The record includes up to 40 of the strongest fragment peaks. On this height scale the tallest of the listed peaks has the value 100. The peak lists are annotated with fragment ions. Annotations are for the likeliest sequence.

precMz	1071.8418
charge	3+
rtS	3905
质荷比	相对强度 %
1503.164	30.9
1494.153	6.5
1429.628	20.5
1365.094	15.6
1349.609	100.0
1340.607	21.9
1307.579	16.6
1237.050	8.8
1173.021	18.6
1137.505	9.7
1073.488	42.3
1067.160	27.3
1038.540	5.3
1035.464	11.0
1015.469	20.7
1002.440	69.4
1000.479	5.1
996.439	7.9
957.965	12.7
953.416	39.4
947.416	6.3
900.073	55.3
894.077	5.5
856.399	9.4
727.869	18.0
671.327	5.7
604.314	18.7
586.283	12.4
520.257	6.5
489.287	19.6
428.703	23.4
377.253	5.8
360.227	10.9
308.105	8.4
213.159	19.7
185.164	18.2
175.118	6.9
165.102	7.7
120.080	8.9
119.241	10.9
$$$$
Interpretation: no confident match

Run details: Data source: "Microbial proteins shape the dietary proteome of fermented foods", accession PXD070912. Sample conditions: material: tempeh; extract: SDS lysate, S-Trap tryptic peptides. Cleaved with trypsin. Instrument: Orbitrap Exploris 480 (fragmentation by HCD).